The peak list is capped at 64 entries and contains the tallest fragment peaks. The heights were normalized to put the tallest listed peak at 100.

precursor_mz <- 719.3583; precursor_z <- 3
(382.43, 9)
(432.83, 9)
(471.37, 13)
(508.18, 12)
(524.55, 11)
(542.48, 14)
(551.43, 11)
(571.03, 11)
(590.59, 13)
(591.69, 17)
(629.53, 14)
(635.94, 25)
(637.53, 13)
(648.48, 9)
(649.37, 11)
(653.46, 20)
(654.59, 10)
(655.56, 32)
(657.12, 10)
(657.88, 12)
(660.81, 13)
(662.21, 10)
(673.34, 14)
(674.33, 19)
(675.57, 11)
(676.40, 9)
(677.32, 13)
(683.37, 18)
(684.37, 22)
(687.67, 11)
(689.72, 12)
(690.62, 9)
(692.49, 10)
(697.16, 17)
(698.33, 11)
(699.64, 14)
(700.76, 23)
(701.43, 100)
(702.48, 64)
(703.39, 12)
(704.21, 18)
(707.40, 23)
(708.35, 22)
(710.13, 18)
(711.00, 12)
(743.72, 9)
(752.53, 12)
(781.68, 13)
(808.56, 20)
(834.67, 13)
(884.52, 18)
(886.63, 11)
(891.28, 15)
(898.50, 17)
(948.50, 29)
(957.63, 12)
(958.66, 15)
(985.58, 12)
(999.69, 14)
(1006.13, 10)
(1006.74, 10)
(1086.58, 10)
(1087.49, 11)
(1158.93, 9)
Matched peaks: y4 = 524.55, y5 +E = 653.46, y8 +SNM = 985.58, y9 +T = 1086.58, y11^2 +LA = 635.94, y17^2 = 957.63, b4 = 471.37, b5 +A = 542.48, b6 +L = 655.56, b8 +GC[Propionamide] = 886.63, b9 +L = 999.69, b14^2 = 752.53, b6-H2O = 637.53, y7 or b16^2 = 898.50, y5 13C = 654.59
Candidate peptides:
  LEEVALGC[Propionamide]LATSNMEYLTK, probability 70%
  none of these, probability 30%
Neutral mass: 2155.053 Da

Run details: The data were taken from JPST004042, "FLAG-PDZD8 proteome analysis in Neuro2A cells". The sample was taken from Mus musculus. Recorded for this sample: strain: Neuro2A; material: cells; extract: anti-FLAG immunoprecipitate, SDS-PAGE separated. Peptides were produced with trypsin as the protease. The mass spectrometer used for acquisition was LTQ Orbitrap. Low-resolution MS/MS; allow 0.5 m/z on fragment masses.